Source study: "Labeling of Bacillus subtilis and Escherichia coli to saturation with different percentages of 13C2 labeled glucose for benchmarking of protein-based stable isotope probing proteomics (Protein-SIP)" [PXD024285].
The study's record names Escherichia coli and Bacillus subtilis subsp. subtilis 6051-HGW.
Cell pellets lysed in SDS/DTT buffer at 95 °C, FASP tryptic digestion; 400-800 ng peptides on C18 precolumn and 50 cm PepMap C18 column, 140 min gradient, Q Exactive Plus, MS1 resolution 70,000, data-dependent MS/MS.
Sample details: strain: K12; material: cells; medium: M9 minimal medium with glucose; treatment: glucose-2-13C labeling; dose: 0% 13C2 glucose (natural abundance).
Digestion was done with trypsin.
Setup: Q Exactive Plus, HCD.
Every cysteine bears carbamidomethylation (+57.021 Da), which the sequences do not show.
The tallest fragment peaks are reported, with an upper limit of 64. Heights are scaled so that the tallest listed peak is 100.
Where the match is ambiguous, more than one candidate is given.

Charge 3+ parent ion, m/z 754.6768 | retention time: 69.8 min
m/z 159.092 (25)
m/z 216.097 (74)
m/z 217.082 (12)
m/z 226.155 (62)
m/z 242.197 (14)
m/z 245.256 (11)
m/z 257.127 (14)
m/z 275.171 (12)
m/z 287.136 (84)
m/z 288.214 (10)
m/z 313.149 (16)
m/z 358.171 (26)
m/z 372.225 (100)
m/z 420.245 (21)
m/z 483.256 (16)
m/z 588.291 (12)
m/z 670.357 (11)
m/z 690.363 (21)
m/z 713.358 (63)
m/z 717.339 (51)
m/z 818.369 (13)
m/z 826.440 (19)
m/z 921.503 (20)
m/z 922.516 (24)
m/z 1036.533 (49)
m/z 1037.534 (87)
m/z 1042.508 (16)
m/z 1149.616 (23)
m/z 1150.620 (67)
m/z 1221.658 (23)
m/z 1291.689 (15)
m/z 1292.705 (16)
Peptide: RIPSSGDLSESDDWSEEPKQ 90%
Formula: C94H144N26O39 | Calculated mass: 2261.0084 Da | Precursor mass error: +0.1 ppm | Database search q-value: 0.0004 | Species: Escherichia coli | Observed mass: 2261.009 Da
Fragment assignments: y2 (275.171), y3 (372.225), y6 (717.339), b7 (713.358), b8 (826.440), b10 (1042.508), y4-18 (483.256), a2 (242.197), W immonium (159.092)